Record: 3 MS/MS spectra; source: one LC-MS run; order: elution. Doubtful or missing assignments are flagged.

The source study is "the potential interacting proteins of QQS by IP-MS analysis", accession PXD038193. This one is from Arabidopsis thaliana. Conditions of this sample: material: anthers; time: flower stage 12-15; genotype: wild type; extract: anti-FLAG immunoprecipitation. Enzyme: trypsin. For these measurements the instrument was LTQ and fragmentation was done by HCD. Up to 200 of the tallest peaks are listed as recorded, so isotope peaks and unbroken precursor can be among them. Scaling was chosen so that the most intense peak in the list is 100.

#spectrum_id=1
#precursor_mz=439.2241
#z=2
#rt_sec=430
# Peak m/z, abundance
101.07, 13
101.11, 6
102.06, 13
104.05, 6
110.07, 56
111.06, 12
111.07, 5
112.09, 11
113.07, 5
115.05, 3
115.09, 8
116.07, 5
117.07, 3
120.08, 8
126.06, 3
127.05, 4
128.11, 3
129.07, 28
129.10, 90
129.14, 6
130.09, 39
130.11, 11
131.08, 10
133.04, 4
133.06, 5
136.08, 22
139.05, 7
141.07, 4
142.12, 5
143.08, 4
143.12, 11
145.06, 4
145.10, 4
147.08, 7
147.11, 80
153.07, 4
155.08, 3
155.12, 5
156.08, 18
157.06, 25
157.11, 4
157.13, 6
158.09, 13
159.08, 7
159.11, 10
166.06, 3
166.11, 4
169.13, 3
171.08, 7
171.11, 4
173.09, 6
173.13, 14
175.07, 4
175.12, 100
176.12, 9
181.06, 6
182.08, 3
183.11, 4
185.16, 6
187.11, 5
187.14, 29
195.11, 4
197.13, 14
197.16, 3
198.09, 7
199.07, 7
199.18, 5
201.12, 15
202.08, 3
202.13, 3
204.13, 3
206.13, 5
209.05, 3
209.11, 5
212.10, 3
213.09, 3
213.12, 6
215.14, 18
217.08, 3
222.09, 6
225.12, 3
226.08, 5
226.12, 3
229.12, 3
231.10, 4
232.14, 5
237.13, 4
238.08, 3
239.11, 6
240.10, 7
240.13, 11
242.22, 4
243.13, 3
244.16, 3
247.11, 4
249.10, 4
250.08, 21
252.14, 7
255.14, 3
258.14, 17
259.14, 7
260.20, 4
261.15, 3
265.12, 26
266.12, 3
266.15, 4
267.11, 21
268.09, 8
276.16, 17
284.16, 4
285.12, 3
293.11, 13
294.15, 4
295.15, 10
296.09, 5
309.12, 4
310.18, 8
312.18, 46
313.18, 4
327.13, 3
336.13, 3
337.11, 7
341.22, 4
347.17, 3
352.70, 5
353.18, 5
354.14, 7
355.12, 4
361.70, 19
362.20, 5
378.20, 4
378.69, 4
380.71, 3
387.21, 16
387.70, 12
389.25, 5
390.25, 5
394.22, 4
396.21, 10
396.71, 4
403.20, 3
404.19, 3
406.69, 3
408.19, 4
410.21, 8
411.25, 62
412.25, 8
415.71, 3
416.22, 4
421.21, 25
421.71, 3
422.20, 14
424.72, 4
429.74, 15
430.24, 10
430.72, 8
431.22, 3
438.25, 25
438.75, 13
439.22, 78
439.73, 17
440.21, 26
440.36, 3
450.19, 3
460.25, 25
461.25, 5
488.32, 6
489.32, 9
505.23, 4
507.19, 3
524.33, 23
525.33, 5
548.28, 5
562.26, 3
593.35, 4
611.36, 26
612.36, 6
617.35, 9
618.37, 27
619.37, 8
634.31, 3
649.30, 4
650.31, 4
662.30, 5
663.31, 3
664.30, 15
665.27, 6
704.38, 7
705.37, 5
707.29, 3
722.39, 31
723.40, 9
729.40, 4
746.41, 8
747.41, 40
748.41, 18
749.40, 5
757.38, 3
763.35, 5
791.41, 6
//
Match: not identified
Precursor neutral mass: 876.434 Da

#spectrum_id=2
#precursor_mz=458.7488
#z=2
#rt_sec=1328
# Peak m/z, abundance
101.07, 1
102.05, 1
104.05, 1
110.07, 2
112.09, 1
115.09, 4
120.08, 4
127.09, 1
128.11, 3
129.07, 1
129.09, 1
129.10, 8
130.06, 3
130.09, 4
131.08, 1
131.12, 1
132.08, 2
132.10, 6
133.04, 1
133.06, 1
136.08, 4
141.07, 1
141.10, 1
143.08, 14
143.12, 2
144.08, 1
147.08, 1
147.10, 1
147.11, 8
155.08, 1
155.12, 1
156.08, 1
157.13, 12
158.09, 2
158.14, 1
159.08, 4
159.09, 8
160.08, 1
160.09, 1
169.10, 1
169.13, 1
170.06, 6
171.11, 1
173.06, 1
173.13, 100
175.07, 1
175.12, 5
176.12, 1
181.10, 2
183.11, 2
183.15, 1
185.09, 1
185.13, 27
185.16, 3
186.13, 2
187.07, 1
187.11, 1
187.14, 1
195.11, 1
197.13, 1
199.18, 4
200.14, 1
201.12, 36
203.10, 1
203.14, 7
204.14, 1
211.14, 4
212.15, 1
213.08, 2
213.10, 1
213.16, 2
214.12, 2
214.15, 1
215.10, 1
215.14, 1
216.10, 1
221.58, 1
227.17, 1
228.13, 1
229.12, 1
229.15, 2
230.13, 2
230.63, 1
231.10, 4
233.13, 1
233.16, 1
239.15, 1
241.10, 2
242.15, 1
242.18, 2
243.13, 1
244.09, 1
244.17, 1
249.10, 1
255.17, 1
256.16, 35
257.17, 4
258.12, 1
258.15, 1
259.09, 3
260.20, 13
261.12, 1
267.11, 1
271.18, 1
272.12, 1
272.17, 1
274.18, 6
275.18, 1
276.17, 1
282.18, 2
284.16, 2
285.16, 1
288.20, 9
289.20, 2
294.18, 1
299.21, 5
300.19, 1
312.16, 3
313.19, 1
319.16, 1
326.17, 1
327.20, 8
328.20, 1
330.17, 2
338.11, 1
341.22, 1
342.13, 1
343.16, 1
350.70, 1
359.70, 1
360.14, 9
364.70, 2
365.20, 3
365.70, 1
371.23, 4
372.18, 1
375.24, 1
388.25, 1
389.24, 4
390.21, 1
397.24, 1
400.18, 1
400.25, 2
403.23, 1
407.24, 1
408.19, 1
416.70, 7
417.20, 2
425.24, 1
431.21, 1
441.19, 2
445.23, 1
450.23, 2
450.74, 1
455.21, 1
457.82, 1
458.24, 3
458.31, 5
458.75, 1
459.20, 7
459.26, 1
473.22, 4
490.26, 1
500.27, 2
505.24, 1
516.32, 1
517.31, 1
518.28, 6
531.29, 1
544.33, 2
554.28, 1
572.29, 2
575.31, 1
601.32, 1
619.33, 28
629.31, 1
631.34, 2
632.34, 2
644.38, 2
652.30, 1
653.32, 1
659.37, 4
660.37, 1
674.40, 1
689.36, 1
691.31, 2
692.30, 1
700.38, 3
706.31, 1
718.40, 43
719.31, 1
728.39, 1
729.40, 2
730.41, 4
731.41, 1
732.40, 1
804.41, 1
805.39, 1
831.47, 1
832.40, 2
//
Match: WADGVQIK (0.85); else none of these (0.15)
Modifications: none | Error: +1.8 ppm | Precursor neutral mass: 915.483 Da
Fragment assignments:
101.07: Q immonium
129.10: y1-H2O
130.09: y1-NH3
147.11: y1
159.09: W immonium
160.09: W immonium isotope
230.13: a2
242.18: y2-H2O
244.17: y4++
258.12: b2
260.20: y2
371.23: y3-NH3
388.25: y3
450.23: prec-NH3++
450.74: prec-NH3++ isotope
458.75: prec++
659.37: y6
660.37: y6 isotope
730.41: y7
731.41: y7 isotope

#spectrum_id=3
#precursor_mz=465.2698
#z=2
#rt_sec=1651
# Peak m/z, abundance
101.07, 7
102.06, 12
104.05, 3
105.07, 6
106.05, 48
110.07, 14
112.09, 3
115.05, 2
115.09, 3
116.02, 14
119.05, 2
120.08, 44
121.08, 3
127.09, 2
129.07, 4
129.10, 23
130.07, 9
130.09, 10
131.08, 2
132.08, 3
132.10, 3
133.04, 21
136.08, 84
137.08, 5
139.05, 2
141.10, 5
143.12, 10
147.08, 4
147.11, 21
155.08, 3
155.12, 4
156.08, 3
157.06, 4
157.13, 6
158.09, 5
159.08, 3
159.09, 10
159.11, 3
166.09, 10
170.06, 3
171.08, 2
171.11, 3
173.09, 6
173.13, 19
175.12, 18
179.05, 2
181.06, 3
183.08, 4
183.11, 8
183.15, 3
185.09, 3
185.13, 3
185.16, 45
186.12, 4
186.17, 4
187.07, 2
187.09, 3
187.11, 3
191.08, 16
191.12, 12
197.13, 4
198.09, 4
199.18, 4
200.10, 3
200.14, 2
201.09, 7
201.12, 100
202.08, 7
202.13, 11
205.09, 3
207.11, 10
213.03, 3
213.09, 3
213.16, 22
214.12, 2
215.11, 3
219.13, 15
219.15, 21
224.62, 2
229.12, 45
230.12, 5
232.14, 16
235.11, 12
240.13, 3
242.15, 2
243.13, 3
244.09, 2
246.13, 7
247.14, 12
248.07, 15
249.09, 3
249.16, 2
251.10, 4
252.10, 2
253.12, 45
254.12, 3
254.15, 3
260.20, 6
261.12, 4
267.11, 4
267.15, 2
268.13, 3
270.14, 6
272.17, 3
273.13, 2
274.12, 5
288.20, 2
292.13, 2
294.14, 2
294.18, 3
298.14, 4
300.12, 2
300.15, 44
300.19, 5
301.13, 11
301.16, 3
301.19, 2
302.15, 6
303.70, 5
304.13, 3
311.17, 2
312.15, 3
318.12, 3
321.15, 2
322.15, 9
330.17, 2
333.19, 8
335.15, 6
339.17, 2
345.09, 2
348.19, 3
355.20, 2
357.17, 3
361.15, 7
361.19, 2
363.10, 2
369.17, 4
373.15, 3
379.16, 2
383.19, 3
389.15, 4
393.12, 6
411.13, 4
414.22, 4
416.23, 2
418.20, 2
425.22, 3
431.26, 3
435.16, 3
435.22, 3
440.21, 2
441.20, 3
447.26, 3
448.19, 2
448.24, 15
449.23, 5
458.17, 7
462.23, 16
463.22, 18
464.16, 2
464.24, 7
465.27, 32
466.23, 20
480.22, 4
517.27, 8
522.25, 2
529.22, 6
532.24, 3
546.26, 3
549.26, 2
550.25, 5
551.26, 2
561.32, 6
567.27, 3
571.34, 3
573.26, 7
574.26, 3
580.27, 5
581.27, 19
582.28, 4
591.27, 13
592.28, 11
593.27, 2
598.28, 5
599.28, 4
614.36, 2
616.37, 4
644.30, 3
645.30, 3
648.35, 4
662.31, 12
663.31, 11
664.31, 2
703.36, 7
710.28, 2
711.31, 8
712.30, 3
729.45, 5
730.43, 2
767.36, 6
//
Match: none found
Precursor neutral mass: 928.525 Da